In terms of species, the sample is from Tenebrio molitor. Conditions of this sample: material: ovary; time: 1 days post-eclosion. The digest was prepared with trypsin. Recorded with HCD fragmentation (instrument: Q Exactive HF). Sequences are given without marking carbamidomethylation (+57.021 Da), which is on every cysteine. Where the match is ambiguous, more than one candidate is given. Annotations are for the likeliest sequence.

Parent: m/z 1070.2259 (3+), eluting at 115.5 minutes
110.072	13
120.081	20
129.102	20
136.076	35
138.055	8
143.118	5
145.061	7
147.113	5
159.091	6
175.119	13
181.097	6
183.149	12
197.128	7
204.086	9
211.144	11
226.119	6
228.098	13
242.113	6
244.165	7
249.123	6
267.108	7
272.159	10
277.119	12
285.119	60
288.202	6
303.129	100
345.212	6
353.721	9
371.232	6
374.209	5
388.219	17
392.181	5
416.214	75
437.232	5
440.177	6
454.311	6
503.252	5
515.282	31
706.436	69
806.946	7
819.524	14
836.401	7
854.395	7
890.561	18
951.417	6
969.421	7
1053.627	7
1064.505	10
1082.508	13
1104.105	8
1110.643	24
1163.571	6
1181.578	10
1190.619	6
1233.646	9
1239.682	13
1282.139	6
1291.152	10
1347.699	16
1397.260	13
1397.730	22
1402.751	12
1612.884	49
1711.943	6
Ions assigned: imm. H at 110.072; imm. Y at 136.076; b1 at 145.061; y1 at 175.119; internal PI-CO at 183.149; internal VP at 197.128; internal PI at 211.144; b2-H2O at 228.098; internal TGI at 272.159; b3-H2O at 285.119; y2 at 288.202; b3 at 303.129; y6-NH3++ at 345.212; y6++ at 353.721; internal PIY at 374.209; a4 at 388.219; b4 at 416.214; y4-H2O at 454.311; internal PIYE at 503.252; b5 at 515.282; y6 at 706.436; y14++ at 806.946; y7 at 819.524; y8 at 890.561; y9 at 1053.627; y20++ at 1104.105; y10 at 1110.643; y23++ at 1233.646; y11 at 1239.682; y24-H2O++ at 1282.139; y24++ at 1291.152; y25++ at 1347.699; y12 at 1402.751; y14 at 1612.884; y15 at 1711.943
Potential peptides:
1. [Carbamyl]-TTGIVLDSGDGVTHTVPIYEGYALPHAILR | 0.90
Mods: carbamylation on the N-terminus; Chemical formula: C144H226N38O45; Error: -0.2 ppm; Share of listed intensity explained: 74%; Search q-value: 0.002; From protein: Actin (GEV33_002595, A0A8J6HUM0); Species: Tenebrio molitor; Measured neutral mass: 3207.656 Da